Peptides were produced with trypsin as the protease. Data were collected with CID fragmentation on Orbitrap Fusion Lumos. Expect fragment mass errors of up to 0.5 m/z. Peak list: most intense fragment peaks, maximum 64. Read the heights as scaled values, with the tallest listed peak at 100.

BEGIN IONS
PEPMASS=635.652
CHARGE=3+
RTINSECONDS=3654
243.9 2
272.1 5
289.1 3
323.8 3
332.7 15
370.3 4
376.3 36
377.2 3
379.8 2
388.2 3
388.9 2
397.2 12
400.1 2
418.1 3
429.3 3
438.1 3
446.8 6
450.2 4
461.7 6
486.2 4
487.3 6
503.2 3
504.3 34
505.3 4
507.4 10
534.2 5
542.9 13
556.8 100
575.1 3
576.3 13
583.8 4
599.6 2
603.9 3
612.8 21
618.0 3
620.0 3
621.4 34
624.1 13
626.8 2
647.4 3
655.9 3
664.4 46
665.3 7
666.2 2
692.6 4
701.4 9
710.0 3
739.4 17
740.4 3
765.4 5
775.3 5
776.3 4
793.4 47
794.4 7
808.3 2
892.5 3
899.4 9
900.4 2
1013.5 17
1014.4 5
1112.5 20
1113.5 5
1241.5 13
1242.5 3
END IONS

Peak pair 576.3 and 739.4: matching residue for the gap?
Delta = 163.1; match: tyrosine (Y) (residue mass 163.1).

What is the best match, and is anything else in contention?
{"[TMT6plex]-QAFYC[Carbamidomethyl]NVEC[Carbamidomethyl]QK[TMT6plex]": "almost certain"}

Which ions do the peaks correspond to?
y3^2 (332.7), y1 (376.3), y1+i (377.2), y4^2 (397.2), b2 (429.3), y5^2 (446.8), b5^2 (450.2), y2-17 (487.3), y2 (504.3), y2+i (505.3), b6^2 (507.4), b7^2 (556.8), b3 (576.3), y7^2 (583.8), b8^2 (621.4), y3 (664.4), b9^2 (701.4), b4 (739.4), b4+i (740.4), y4-18 (775.3), y4 (793.4), y4+i (794.4), y5 (892.5), b5 (899.4), b5+i (900.4), b6 (1013.5), b6+i (1014.4), b7 (1112.5), b7+i (1113.5), b8 (1241.5), b8+i (1242.5)

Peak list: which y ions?
y1, y2, y3, y4, y5 and y7.

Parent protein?
N-lysine methyltransferase SMYD2 (SMYD2, Q9NRG4), residues 70 to 80.

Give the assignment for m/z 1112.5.
The ion observed at m/z 1112.5 is b7. It represents the first 7 residues (QAFYCNV), charge 1+.

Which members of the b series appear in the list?
b2, b3, b4, b5, b6, b7, b8 and b9.